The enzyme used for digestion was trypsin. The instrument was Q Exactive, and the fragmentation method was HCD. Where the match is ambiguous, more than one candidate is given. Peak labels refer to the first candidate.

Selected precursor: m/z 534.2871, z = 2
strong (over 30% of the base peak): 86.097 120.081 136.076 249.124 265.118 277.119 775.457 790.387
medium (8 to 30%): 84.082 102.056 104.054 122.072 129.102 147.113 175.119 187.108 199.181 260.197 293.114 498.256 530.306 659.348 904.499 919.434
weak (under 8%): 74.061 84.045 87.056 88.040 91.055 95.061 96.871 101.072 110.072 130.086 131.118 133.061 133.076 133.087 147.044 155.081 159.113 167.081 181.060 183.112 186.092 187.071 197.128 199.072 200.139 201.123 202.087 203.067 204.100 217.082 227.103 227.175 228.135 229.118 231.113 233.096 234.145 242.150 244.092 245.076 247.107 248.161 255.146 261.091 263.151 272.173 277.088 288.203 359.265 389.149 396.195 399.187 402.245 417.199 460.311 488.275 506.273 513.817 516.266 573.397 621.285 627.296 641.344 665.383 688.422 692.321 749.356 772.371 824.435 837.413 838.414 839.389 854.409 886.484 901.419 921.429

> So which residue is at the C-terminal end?
K = lysine.

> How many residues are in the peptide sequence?
It has 9 residues.

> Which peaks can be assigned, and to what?
136.08 → immonium Y
265.12 → a2
86.10 → immonium L/I
775.46 → y7
293.11 → b2
102.06 → immonium E
129.10 → y1-H2O
147.11 → y1
260.20 → y2
904.50 → y8
84.08 → immonium K-NH3
84.05 → immonium E-H2O
130.09 → y1-NH3
417.20 → internal SDIT
460.31 → y4
688.42 → y6
573.40 → y5
886.48 → y8-H2O
359.27 → y3
88.04 → immonium D
74.06 → immonium T

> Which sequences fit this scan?
YESDITVIK, 99%
Probably co-isolated: FEMEQNLR, 2+, precursor 533.75. Ions: y1 175.12, b2 277.12, y2 288.20, y3 402.25, y4 530.31, y5 659.35, y6 790.39, y7 919.43